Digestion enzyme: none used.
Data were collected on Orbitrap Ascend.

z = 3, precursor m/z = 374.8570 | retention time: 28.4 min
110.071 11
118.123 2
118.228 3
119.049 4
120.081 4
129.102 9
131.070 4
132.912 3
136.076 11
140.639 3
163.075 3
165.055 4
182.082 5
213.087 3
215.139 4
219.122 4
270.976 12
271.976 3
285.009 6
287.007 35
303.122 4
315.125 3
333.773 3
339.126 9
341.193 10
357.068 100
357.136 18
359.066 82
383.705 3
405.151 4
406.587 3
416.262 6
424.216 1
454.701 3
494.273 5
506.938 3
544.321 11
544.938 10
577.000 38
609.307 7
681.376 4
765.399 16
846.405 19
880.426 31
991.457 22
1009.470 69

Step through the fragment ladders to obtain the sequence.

For the precursor at m/z 374.8570 in charge state 3+, the neutral mass is 1121.549 Da.

Reading the y ions from the C-terminus, with water plus a proton (19.018) as the start:
y1 182.082: +163.064 = Y
y? 494.273: +312.191 = a gap consistent with R + R
y? 609.307: +115.034 = D
y? 765.399: +156.092 = R
y? 880.426: +115.027 = D
y? 1009.470: +129.044 = E
Difference between MH+ and the last y ion: 113.09 = L/I

These singly charged ions give only part of the sequence: LEDRD[312.191]Y. Mass does not tell L from I, so L stands for either.

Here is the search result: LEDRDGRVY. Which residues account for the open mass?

GRV accounts for the 312.191 gap (calc. 312.191).
Peptide mass: 1121.547 Da (calculated).

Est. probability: 0.99
Peak identities:
| m/z | ion |
|---|---|
| 136.08 | imm. Y |
| 182.08 | y_1 |
| 215.14 | a_2 |
| 494.27 | y_4 |
| 609.31 | y_5 |
| 765.40 | y_6 |
| 880.43 | y_7 |
| 991.46 | y_8-H2O |
| 1009.47 | y_8 |